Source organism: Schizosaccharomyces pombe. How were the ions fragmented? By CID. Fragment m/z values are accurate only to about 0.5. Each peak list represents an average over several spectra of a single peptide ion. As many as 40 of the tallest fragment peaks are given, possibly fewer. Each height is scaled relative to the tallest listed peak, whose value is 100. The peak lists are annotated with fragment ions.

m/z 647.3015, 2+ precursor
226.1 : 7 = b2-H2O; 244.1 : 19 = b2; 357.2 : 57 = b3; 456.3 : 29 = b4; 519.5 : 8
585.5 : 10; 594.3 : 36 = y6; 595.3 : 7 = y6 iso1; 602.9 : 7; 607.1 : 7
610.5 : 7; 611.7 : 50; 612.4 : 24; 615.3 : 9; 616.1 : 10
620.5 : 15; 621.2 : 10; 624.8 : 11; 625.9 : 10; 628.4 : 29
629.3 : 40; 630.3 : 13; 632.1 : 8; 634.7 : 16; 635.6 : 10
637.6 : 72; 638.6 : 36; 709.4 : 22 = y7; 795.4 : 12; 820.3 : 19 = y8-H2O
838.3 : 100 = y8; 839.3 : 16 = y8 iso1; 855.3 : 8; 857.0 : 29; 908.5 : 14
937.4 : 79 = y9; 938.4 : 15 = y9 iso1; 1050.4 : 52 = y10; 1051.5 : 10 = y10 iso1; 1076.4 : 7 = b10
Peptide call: NELVEDGGFDAK, almost certain, 99%
Theoretical neutral mass: 1292.5885 Da; Explained intensity: 51%; Source protein: Uncharacterized WD repeat-containing protein C2E1P5.05 (SPAC2E1P5.05, Q9P7C0); Protein positions: 84-95